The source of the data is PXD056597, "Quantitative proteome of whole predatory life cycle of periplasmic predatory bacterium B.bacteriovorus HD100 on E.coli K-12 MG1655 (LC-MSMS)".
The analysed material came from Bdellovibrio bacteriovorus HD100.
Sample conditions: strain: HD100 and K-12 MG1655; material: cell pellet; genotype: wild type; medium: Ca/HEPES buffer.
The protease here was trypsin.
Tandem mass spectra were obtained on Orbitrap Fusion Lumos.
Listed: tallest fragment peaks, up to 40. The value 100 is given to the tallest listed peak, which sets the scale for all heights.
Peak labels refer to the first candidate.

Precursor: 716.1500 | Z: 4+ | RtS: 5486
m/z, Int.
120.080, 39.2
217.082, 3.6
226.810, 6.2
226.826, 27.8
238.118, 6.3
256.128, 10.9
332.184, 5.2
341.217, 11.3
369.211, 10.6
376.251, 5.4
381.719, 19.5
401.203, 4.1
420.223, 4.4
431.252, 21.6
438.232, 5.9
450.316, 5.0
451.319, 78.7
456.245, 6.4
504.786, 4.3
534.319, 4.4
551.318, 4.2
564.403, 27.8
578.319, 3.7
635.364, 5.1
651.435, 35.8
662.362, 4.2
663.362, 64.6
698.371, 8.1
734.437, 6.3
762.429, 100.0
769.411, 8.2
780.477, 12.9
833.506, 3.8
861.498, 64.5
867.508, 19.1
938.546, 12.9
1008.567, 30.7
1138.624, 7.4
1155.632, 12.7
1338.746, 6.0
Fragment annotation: 451.319 = y1, 564.403 = y2, 651.435 = y3, 780.477 = y4, 867.508 = y5, 938.546 = y6, 1138.624 = y8, 1338.746 = y10, 376.251 = b1, 534.319 = b3, 663.362 = b4, 762.429 = b5, 861.498 = b6, 1008.567 = b7, 1155.632 = b8, 635.364 = a4, 734.437 = a5, 833.506 = a6, 217.082 = SE internal, 238.118 = PSA-H2O internal, 256.128 = PSA internal, 369.211 = PSAI internal, 401.203 = SLEA internal, 456.245 = PSAIS internal, 120.080 = immonium F
Leading candidate: [TMTpro]-ATGEVVFFPSAISLEAASESLK[TMTpro]
Confidence: 0.99
Lower-ranked matches: none close
Monoisotopic mass: 2860.5719 Da; Explained intensity: 81%; Bonds covered: 15 of 21; Protein match: Triosephosphate isomerase (tpiA, Q6MP18); Species: Bdellovibrio bacteriovorus; Observed mass: 2860.571 Da; Order taken from the database: T2-G3, P9-I12, S13-L14, E15-A16